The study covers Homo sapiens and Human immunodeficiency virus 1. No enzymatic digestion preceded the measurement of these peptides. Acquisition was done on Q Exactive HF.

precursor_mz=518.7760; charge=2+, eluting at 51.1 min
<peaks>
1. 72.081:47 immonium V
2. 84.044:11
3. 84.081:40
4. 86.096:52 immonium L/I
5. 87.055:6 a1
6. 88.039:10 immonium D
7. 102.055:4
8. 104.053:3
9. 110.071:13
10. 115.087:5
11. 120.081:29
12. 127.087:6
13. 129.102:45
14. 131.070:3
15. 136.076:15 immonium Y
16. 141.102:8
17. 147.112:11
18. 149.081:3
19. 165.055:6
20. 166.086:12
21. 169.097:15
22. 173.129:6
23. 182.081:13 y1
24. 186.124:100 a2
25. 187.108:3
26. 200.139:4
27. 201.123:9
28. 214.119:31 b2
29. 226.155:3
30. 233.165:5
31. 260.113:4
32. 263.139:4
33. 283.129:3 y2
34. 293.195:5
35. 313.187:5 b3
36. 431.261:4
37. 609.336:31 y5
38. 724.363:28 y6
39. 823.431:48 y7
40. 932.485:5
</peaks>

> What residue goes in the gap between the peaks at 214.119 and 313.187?
The spacing comes out at 99.068. That corresponds to valine (V), residue mass 99.068.

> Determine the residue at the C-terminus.
Tyrosine (Y).

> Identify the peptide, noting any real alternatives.
NVVDGRLTY - firm, 99%

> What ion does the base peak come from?
Peak m/z 186.124 -> a2: the first 2 residues (NV), charge 1+, minus CO.

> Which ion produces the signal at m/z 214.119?
At m/z 214.119: b2, corresponding to the first 2 residues (NV), charge 1+.